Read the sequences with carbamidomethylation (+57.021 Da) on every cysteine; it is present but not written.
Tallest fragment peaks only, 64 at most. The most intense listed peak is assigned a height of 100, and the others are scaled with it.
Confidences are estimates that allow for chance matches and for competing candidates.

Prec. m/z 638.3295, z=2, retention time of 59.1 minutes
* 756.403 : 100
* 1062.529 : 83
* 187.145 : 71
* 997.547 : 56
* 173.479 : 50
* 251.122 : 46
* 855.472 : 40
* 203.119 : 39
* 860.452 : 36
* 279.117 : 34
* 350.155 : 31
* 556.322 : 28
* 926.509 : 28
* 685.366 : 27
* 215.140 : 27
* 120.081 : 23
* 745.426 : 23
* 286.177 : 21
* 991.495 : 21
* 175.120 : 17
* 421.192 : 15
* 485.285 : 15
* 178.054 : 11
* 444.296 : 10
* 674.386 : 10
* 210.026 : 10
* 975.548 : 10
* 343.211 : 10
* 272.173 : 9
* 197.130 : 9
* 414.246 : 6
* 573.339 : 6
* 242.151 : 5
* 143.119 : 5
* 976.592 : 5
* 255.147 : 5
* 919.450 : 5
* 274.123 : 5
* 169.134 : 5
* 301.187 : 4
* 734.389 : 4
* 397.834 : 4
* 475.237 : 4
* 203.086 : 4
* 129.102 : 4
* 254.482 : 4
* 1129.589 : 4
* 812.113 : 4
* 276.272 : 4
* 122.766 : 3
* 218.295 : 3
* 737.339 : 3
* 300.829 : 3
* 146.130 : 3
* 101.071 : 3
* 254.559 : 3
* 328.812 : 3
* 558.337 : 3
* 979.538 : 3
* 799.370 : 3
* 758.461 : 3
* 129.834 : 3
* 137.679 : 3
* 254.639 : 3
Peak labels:
- imm F, 120.081
- y1, 175.120
- MA internal, 203.086
- AAV internal, 242.151
- a2, 251.122
- y2-NH3, 255.147
- y2, 272.173
- MAA internal, 274.123
- b2, 279.117
- y3, 343.211
- b3, 350.155
- y4, 414.246
- b4, 421.192
- y5, 485.285
- y6, 556.322
- y7, 685.366
- y8, 756.403
- y9, 855.472
- y10, 926.509
- y11-H2O, 979.538
- y11, 997.547
Top candidate: FMAAVAEAAAAPR
Probability: 99%
Modified residues: none | Monoisotopic mass: 1274.6441 Da | Backbone bonds with an ion: 11 of 12 | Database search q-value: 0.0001 | From protein: Uncharacterized protein (DVU_1005, Q72DC4) | Species: Nitratidesulfovibrio vulgaris | Order not shown by the fragments: F1-M2

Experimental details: Species sampled: Nitratidesulfovibrio vulgaris str. Hildenborough. Sample details: strain: Hildenborough DSM 644; material: whole cell pellet; treatment: no sulfamethoxazole; dose: 0 µM; medium: hydrogen, acetate, sulfate; time: day 31, late stationary phase; extract: tryptic digest of crude extract. The digest was prepared with trypsin. Instrument: Orbitrap Fusion; fragmentation: HCD.